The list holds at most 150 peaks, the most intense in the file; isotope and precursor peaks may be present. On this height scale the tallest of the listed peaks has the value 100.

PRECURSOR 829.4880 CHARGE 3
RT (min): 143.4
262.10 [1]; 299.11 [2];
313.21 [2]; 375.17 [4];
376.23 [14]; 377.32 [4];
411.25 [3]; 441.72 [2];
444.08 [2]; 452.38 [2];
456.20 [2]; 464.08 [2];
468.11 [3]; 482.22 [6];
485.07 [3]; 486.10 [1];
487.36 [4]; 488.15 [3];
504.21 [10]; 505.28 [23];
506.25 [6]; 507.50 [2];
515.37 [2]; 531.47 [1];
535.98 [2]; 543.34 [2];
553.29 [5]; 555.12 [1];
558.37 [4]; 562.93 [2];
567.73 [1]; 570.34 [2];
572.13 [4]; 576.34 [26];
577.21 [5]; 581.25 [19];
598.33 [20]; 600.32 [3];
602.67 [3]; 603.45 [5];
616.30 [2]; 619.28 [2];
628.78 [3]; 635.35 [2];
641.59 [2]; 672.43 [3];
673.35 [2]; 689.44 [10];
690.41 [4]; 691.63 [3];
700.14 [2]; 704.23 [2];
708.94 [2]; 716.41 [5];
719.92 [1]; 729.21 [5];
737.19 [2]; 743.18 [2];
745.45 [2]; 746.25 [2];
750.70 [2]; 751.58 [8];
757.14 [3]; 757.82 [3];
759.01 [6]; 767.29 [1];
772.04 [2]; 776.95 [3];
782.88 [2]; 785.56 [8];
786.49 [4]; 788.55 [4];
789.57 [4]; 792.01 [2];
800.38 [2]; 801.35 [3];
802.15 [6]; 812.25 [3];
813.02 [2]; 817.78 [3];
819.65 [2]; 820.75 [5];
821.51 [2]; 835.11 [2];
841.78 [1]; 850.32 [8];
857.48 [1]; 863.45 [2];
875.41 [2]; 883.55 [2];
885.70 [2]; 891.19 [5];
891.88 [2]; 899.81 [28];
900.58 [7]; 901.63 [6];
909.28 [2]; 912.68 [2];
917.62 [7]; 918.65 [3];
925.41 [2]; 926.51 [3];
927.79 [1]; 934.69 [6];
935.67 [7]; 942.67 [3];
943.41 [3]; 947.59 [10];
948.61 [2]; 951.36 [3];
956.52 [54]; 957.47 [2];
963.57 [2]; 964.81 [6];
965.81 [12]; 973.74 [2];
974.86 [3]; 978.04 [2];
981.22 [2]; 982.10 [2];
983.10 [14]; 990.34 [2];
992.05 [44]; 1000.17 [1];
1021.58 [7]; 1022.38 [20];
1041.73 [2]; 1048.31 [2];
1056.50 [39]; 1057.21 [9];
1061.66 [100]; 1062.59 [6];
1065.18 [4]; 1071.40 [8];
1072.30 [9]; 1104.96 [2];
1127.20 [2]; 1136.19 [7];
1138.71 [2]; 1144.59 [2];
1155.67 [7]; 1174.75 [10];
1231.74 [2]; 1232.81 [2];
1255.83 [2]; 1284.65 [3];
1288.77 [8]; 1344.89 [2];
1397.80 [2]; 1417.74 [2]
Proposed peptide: K(+229.16)LELSDNIISGGLEVLAEK(+229.16) (80%); or (+229.16)-KLELSDNIISGGLEVLAEK(+229.16) (15%)
These differ only in where the modification sits.
Protein match: Acidic leucine-rich nuclear phosphoprotein 32 family member E (ANP32E, Q9BTT0); Measured neutral mass: 2485.442 Da
Ion assignments under the best match: 376.23 (y1); 377.32 (y1 iso1); 505.28 (y2); 506.25 (y2 iso1); 558.37 (y3-H2O); 576.34 (y3); 577.21 (y3 iso1); 600.32 (b3); 689.44 (y4); 690.41 (y4 iso1); 785.56 (b13^2+); 788.55 (y5); 899.81 (b15^2+); 917.62 (y6); 918.65 (y6 iso1); 956.52 (b16^2+); 992.05 (b17^2+); 1056.50 (b18^2+); 1065.18 (y18^2+)

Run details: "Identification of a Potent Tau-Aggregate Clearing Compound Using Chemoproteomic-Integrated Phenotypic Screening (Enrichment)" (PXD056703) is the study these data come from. The sample comes from Homo sapiens. Chemoproteomic target identification for a tau-aggregate clearing compound: SH-SY5Y cells were treated with photoaffinity/alkyne probe compounds with or without excess competitor compound, and probe-labelled proteins were enriched and quantified by TMT multiplexing. The study aims to find the protein targets (e.g. ER thioredoxin-domain proteins) that mediate tau aggregate clearance. Sample details: strain: SH-SY5Y; material: cell lysate; extract: streptavidin enrichment of probe-labelled proteins. The protease here was trypsin. Fragmentation by CID; spectra measured on Orbitrap Fusion Lumos. Fragment masses are of low resolution, good to about 0.5 m/z.